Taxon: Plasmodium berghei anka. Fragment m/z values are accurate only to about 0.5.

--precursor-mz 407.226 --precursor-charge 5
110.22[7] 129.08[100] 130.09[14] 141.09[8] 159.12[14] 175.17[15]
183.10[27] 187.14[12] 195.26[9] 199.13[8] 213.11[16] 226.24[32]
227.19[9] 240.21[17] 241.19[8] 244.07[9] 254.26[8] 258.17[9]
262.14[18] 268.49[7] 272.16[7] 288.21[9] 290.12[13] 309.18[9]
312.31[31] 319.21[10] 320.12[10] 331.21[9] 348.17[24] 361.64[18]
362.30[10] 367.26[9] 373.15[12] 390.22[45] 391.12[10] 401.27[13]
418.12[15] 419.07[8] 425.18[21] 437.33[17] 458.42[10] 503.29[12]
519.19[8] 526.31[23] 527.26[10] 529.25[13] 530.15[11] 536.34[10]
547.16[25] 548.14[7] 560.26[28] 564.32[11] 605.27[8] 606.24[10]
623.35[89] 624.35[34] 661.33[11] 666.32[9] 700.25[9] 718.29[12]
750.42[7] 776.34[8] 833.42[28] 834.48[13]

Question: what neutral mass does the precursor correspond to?
(m/z − 1.00728) × 5 = 2031.094 Da.

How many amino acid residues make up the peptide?
The peptide is 17 residues long.

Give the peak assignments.
* 110.22 = H immonium
* 175.17 = y1
* 213.11 = y3^2
* 258.17 = b2
* 288.21 = y2
* 312.31 = y5^2
* 390.22 = a3
* 418.12 = b3
* 425.18 = y3
* 519.19 = a4
* 526.31 = y4
* 527.26 = y4 isotope
* 536.34 = b9^2
* 547.16 = b4
* 548.14 = b4 isotope
* 605.27 = y5-18
* 606.24 = y5-17
* 623.35 = y5
* 624.35 = y5 isotope
* 700.25 = b6-17
* 833.42 = y7
* 834.48 = y7 isotope

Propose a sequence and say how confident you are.
KEC(cam)EIGEKPKPIPTHLR (confidence 99%)

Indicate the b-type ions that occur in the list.
b2, b3, b4 and b9.